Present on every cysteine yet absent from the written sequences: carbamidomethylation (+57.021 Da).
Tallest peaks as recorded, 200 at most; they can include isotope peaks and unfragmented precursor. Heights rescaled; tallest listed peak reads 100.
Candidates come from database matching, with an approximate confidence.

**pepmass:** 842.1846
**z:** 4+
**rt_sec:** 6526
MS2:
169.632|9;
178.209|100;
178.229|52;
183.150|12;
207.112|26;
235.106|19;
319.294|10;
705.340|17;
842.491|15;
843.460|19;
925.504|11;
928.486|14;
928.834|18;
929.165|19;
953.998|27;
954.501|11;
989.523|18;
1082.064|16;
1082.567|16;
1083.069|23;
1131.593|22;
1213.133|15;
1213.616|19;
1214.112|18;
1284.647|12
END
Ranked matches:
1. AYFTTPIFYVNAAPHIGHLYSALLADALCR | 60%
Observed mass: 3364.709 Da
Fragment matches: 953.998: y17(2+) | 207.112: a2 | 1083.069: y20(2+) M+2 | 1131.593: y21(2+) | 235.106: b2 | 989.523: y18(2+) | 705.340: y6 | 1082.567: y20(2+) M+1 | 1082.064: y20(2+) | 1213.133: y22(2+) | 954.501: y17(2+) M+1

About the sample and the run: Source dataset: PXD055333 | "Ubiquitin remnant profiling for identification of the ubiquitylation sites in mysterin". The origin of the sample is Homo sapiens. Recorded for this sample: strain: HEK293T; material: cells; genotype: mysterin RING finger and RZ finger mutant (H4014N/H4509A) overexpression; extract: K-ε-GG ubiquitin remnant peptide enrichment. Peptides were generated by digestion with trypsin. The measurements used Orbitrap Fusion Lumos as the mass spectrometer and HCD for fragmentation.